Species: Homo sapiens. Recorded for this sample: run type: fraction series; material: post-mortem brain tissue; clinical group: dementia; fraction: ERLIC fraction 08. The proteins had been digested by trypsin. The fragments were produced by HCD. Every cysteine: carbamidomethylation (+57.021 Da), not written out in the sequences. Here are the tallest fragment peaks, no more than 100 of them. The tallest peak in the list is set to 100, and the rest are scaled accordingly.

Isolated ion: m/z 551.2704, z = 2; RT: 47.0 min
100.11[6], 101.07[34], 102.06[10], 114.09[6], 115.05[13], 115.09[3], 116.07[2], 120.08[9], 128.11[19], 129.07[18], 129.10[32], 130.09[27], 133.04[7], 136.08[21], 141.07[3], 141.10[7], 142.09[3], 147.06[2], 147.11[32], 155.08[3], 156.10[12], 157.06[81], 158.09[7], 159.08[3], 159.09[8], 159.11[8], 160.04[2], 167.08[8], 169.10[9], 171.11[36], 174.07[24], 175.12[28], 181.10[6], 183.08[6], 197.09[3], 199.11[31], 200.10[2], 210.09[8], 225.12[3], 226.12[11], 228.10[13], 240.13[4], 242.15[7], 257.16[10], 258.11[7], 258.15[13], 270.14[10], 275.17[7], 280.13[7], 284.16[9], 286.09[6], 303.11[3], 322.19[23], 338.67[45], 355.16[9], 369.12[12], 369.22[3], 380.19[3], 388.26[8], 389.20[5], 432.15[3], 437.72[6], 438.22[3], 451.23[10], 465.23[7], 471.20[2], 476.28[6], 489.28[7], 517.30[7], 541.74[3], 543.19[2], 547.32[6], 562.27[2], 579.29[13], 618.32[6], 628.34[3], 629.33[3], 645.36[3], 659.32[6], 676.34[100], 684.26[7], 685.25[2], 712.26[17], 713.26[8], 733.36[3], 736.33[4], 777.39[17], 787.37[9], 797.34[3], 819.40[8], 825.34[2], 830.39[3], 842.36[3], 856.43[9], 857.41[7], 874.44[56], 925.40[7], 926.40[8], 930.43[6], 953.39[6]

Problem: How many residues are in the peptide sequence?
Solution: It contains 9 residues.

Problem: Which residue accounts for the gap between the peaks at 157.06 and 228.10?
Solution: Gap: 71.04 | Match: alanine (A) | Residue mass: 71.04

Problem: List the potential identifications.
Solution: [Acetyl]-NAPTPQEFR (prob. 0.99)

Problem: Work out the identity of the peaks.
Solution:
101.07	imm Q
102.06	imm E
120.08	imm F
129.07	a1
141.10	internal-AP-28
157.06	b1
158.09	y1-17
169.10	internal-AP
171.11	internal-PT-28
175.12	y1
181.10	internal-PT-18
199.11	internal-PT
200.10	a2
210.09	b2-18
226.12	internal-PQ
228.10	b2
258.11	internal-QE
270.14	internal-APT
322.19	y2
338.67	y5^2
355.16	internal-PQE
380.19	y6-18^2
389.20	y6^2
437.72	y7^2
451.23	y3
579.29	y4
659.32	y5-17
676.34	y5
777.39	y6
856.43	y7-18
857.41	y7-17
874.44	y7

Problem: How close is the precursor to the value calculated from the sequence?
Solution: Theoretical m/z 551.2698; mass error +1.1 ppm.

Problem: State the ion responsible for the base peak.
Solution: Identity of m/z 676.34: y5 - the last 5 residues (PQEFR), charge 1+.